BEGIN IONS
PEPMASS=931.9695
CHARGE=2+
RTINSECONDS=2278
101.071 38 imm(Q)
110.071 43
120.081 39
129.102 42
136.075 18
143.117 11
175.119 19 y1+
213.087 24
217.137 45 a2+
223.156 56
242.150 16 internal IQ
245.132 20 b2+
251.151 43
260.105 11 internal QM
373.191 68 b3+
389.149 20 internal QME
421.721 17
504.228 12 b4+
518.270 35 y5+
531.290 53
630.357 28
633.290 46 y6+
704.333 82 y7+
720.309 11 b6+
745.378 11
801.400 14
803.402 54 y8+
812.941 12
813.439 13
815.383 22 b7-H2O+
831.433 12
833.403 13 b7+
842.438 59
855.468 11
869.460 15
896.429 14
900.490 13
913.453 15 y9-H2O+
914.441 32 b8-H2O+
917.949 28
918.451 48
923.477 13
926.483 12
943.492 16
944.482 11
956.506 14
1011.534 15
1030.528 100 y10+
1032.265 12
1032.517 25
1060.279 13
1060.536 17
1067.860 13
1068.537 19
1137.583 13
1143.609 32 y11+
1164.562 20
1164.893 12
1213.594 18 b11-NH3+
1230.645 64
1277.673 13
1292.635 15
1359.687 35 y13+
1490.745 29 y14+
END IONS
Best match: MIQMESLVQVADNTGAR
Estimated probability: 0.90
Chemical formula: C76H131N23O27S2
Calculated monoisotopic mass: 1861.9026 Da
Precursor mass error: +11.7 ppm
Explained intensity: 45%
Bonds covered: 10 of 16
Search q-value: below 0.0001
Species: Akkermansia muciniphila
Neutral mass: 1861.924 Da

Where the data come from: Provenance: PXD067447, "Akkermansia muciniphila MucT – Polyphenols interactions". Biological source: Akkermansia muciniphila ATCC BAA-835. Proteins were cut into peptides with trypsin. Peptides were fragmented with HCD and the spectra were recorded on Orbitrap Exploris 480.